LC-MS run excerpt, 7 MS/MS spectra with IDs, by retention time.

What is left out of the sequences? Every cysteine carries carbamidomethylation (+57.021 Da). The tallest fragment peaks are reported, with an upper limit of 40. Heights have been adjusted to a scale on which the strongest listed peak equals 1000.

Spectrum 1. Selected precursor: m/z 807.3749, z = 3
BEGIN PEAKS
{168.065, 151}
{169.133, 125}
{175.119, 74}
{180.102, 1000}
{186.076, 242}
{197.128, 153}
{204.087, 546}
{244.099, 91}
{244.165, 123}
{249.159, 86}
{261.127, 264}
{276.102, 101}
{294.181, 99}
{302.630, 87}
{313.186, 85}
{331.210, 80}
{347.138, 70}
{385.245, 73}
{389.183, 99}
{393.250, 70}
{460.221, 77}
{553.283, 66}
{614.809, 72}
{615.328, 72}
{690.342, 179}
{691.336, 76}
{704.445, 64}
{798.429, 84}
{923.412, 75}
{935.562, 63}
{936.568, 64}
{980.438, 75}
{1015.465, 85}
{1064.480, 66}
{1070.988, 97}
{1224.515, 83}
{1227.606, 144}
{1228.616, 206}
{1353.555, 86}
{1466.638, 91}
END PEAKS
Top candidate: LM(ox)QALANGHLECTGTDHCVFK isolated at M+2
Probability: 98%
Molecular formula: C101H160N30O33S3
Protein match: dihydropyrimidinase (EmuJ_000953400, A0A068YBB3)
Fragment ions: 197.128 [y3^2] | 261.127 [b2] | 294.181 [y2] | 313.186 [int. QAL] | 347.138 [int. M(ox)QA] | 389.183 [b3] | 393.250 [y3] | 460.221 [b4] | 553.283 [y4] | 690.342 [y5] | 923.412 [y16^2] | 1015.465 [y18^2] | 1064.480 [y9] | 1070.988 [y19-NH3^2] | 1224.515 [y10] | 1353.555 [y11] | 1466.638 [y12]

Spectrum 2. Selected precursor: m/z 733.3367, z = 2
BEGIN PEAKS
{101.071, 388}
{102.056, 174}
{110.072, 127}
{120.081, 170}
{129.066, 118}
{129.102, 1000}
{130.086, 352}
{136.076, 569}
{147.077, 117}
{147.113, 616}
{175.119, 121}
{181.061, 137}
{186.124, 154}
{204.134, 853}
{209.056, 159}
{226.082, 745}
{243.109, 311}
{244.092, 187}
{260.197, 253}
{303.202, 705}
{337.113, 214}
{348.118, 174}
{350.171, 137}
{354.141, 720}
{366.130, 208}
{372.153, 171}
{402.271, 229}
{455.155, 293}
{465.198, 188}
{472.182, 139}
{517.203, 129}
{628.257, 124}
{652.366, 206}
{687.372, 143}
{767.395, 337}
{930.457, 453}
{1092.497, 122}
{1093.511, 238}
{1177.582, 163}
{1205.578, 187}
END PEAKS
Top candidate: ENQYYDSYVVGK isolated at M+1
Probability: 99%
Molecular formula: C66H93N15O23
Protein match: Clathrin heavy chain (EmuJ_000122200, A0A087VZ25)
Fragment ions: 101.071 [imm Q] | 102.056 [a1] | 129.102 [y1-H2O] | 130.086 [y1-NH3] | 136.076 [imm Y] | 147.113 [y1] | 186.124 [y2-H2O] | 204.134 [y2] | 226.082 [b2-H2O] | 243.109 [int. NQ] | 244.092 [b2] | 303.202 [y3] | 348.118 [int. YDS-H2O] | 350.171 [int. SYV] | 354.141 [b3-H2O] | 366.130 [int. YDS] | 372.153 [b3] | 402.271 [y4] | 465.198 [int. DSYV] | 517.203 [b4-H2O] | 652.366 [y6] | 767.395 [y7] | 930.457 [y8] | 1093.511 [y9]

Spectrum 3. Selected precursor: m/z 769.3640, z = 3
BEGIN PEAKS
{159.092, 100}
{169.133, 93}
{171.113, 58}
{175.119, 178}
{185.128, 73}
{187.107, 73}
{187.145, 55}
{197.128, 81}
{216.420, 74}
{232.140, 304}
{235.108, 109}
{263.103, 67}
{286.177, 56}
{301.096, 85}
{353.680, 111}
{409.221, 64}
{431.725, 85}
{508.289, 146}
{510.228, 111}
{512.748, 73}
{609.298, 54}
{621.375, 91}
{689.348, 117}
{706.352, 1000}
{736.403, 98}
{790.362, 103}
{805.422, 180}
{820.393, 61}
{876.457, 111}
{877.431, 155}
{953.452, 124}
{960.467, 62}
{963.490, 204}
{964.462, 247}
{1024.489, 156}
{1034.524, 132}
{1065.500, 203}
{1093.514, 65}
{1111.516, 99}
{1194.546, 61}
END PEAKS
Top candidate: HTGLVLDCGASCASAVPVYDGR isolated at M+1
Probability: 99%
Molecular formula: C96H153N29O33S2
Protein match: Actin 6a (EmuJ_001191400, A0A068Y1J2)
Fragment ions: 169.133 [int. VP-CO] | 171.113 [int. GL] | 175.119 [y1] | 197.128 [int. VP] | 232.140 [y2] | 353.680 [y6^2] | 409.221 [b4] | 508.289 [b5] | 510.228 [y4] | 512.748 [b10^2] | 609.298 [y5] | 621.375 [b6] | 706.352 [y6] | 736.403 [b7] | 805.422 [y7] | 876.457 [y8] | 953.452 [b9] | 963.490 [y9] | 1024.489 [b10] | 1034.524 [y10] | 1093.514 [b11-H2O] | 1111.516 [b11]

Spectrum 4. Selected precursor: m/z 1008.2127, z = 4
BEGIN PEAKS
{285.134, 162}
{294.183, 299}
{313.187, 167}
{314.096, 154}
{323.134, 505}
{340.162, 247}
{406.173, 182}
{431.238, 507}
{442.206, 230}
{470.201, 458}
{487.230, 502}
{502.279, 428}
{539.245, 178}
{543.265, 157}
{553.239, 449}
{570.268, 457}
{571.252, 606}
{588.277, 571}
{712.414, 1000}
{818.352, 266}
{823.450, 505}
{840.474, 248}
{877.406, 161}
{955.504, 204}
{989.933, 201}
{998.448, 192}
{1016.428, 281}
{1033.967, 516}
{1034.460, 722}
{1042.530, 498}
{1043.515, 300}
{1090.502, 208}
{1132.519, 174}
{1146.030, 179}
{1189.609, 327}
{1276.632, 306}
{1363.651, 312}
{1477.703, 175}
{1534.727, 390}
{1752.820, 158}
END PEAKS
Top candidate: NGPAFTPSTSTASADSEVQIAQDSMGNSSFSDQPLAHFK isolated at M+2
Probability: 98%
Molecular formula: C171H259N47O64S
Protein match: Fragile X mental retardation syndrome (EmuJ_000524600, A0A068Y0H2)
Fragment ions: 285.134 [int. HF] | 294.183 [y2] | 313.187 [int. QIA] | 323.134 [b4-NH3] | 340.162 [b4] | 431.238 [y3] | 470.201 [b5-NH3] | 487.230 [b5] | 502.279 [y4] | 570.268 [b6-H2O] | 571.252 [b6-NH3] | 588.277 [b6] | 712.414 [y6] | 823.450 [y7-NH3] | 840.474 [y7] | 955.504 [y8] | 989.933 [y18-NH3^2] | 998.448 [y18^2] | 1033.967 [y19^2] | 1034.460 [y19^2 iso1] | 1042.530 [y9] | 1090.502 [y20^2] | 1132.519 [b12] | 1146.030 [y21-NH3^2] | 1189.609 [y10] | 1276.632 [y11] | 1363.651 [y12] | 1477.703 [y13] | 1534.727 [y14] | 1752.820 [y16]

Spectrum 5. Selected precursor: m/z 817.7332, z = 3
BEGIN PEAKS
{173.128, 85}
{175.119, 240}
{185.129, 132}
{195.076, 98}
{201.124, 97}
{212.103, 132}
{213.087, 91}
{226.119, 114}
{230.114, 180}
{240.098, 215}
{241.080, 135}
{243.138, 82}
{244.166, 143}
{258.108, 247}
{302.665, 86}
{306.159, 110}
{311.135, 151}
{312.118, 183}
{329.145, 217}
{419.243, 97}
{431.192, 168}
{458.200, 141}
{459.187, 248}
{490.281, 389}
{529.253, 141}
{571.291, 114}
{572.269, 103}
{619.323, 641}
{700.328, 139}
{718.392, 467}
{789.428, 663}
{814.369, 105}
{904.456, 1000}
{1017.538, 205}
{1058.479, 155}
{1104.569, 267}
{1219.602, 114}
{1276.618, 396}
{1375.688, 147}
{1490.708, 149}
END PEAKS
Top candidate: QEAFLENKDVGDSLDAVEALMR isolated at M+1
Probability: 98%
Molecular formula: C104H168N28O38S
Protein match: Spectrin alpha actinin (EmuJ_000151600, A0A087VZH0)
Fragment ions: 173.128 [int. SL-CO] | 175.119 [y1] | 185.129 [int. AL] | 201.124 [int. SL] | 230.114 [a2] | 240.098 [b2-H2O] | 241.080 [b2-NH3] | 258.108 [b2] | 306.159 [y2] | 311.135 [b3-H2O] | 312.118 [b3-NH3] | 329.145 [b3] | 419.243 [y3] | 458.200 [b4-H2O] | 459.187 [b4-NH3] | 490.281 [y4] | 529.253 [b9-H2O^2] | 571.291 [b5-H2O] | 572.269 [b5-NH3] | 619.323 [y5] | 700.328 [b6-H2O] | 718.392 [y6] | 789.428 [y7] | 814.369 [b7-H2O] | 904.456 [y8] | 1017.538 [y9] | 1058.479 [b9-NH3] | 1104.569 [y10] | 1219.602 [y11] | 1276.618 [y12] | 1375.688 [y13] | 1490.708 [y14]

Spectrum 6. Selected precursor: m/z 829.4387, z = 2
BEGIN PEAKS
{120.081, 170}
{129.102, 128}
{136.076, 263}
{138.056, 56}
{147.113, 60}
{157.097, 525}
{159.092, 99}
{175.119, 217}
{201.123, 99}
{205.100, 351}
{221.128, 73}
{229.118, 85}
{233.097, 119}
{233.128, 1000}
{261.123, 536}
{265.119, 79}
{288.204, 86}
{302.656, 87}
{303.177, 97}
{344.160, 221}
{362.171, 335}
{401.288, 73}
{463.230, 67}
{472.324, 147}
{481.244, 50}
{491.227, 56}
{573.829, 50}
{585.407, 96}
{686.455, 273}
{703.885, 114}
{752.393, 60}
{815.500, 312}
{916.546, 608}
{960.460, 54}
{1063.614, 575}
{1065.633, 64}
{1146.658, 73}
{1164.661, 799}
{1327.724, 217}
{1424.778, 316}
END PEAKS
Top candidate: TMPYTFTETLAILR isolated at M+1
Probability: 99%
Molecular formula: C76H121N17O22S
Protein match: RuvB-like helicase (EmuJ_000851100, A0A068YF01)
Fragment ions: 120.081 [imm F] | 136.076 [imm Y] | 175.119 [y1] | 205.100 [a2] | 233.097 [b2] | 233.128 [int. PY-CO] | 261.123 [int. PY] | 265.119 [int. YT] | 288.204 [y2] | 344.160 [int. PYT-H2O] | 362.171 [int. PYT] | 401.288 [y3] | 472.324 [y4] | 573.829 [y10-H2O^2] | 585.407 [y5] | 686.455 [y6] | 703.885 [y12-H2O^2] | 815.500 [y7] | 916.546 [y8] | 1063.614 [y9] | 1146.658 [y10-H2O] | 1164.661 [y10] | 1327.724 [y11] | 1424.778 [y12]

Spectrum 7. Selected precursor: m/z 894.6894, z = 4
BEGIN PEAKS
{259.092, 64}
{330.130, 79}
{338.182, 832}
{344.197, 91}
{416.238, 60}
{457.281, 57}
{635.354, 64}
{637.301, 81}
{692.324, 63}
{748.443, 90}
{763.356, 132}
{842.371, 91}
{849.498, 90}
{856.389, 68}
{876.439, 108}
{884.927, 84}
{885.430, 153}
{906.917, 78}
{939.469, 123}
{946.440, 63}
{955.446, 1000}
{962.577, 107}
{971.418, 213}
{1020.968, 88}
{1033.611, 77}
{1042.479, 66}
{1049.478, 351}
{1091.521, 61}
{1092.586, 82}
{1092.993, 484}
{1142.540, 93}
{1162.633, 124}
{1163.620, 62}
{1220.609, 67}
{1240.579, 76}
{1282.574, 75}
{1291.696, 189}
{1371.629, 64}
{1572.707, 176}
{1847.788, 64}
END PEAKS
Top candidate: KYPFVITIAEEVSGMPTLCRPVDEGGAGFDYR isolated at M+1
Probability: 99%
Molecular formula: C160H244N40O49S2
Protein match: 1,4-alpha-glucan branching enzyme (EmuJ_000239850, A0A087W1Q2)
Fragment ions: 259.092 [int. EE] | 330.130 [int. AEE] | 338.182 [y2] | 344.197 [int. PFV] | 416.238 [b7-H2O^2] | 457.281 [int. PFVI] | 635.354 [b5] | 637.301 [y17^3] | 748.443 [b6] | 842.371 [y8] | 849.498 [b7] | 856.389 [y15^2] | 906.917 [y16^2] | 946.440 [y17-H2O^2] | 955.446 [y17^2] | 962.577 [b8] | 971.418 [y9] | 1020.968 [y18^2] | 1033.611 [b9] | 1049.478 [y19^2] | 1092.993 [y20^2] | 1142.540 [y21^2] | 1162.633 [b10] | 1282.574 [y12] | 1291.696 [b11]

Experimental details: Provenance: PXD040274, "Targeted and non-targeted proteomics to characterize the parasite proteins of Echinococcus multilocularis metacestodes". The sample was obtained from Echinococcus multilocularis. Vesicle tissue lysed in 8 M urea, reduced, alkylated, short SDS-PAGE, lane cut into five slices, in-gel trypsin digestion; nanoLC C18 40-min gradient on Q Exactive, data-dependent top-10 label-free acquisition. Recorded for this sample: material: metacestode vesicle tissue; method: nanoLC C18, Q Exactive, data-dependent label-free. Proteolysis: trypsin. Fragment ions were generated by HCD.